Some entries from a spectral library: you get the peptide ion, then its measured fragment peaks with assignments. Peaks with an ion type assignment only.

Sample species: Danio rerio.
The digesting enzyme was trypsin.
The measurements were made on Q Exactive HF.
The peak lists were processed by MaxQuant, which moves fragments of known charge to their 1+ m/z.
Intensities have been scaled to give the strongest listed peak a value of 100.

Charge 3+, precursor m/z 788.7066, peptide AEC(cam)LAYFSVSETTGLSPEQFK
- 173.093,14 "a2"
- 201.087,14 "b2"
- 294.181,10 "y2"
- 300.120,18 "internal SET-18"
- 318.129,21 "internal SET"
- 345.160,17 "internal C(cam)LA"
- 355.159,16 "internal PEQ"
- 361.117,34 "b3"
- 422.241,10 "y3"
- 648.336,92 "y5"
- 708.301,17 "b6"
- 735.369,99 "y6"
- 848.450,30 "y7"
- 905.474,100 "y8"
- 1006.522,47 "y9"
- 1107.569,39 "y10"
- 1323.648,25 "y12"
Confidence in the match: 99%

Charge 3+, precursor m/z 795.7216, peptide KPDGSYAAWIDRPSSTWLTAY
- 173.093,11 "internal TA"
- 182.082,29 "y1"
- 197.129,11 "internal LT-18"
- 215.140,10 "internal LT"
- 253.118,31 "y2"
- 719.344,9 "b7"
- 790.372,15 "b8"
- 976.459,11 "b9"
- 985.482,11 "y17-18^2"
- 1025.508,17 "y9"
- 1072.524,11 "b10-17"
- 1714.825,24 "b16-18"
- 1732.829,65 "b16"
- 1900.906,17 "y16"
- 1918.911,100 "b17"
- 2031.998,51 "b18"
- 2115.023,38 "b19-18"
- 2133.033,24 "b19"
Confidence in the match: 99%

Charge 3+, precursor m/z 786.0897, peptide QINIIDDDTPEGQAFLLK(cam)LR
- 175.120,11 "y1"
- 199.107,3 "internal TP"
- 200.139,8 "internal IN-28"
- 201.124,10 "internal ID-28"
- 214.155,19 "a2"
- 217.082,6 "internal DT"
- 225.124,5 "b2-17"
- 227.103,7 "internal PE"
- 228.134,8 "internal IN"
- 229.118,6 "internal ID"
- 242.151,8 "b2"
- 288.203,7 "y2"
- 338.182,5 "b3-18"
- 339.166,25 "b3-17"
- 356.194,10 "b3"
- 412.183,8 "internal PEGQ"
- 447.137,4 "internal DDDT"
- 451.267,4 "b4-18"
- 452.252,10 "b4-17"
- 469.281,6 "b4"
- 473.320,14 "y3"
- 586.403,16 "y4"
- 699.489,16 "y5"
- 846.558,28 "y6"
- 909.435,4 "b8-18"
- 917.596,29 "y7"
- 1010.478,13 "b9-18"
- 1045.661,4 "y8"
- 1102.677,28 "y9"
- 1231.731,5 "y10"
- 1328.772,100 "y11"
- 1429.832,11 "y12"
- 1774.893,19 "y15"
- 1887.979,12 "y16"
Confidence in the match: 90%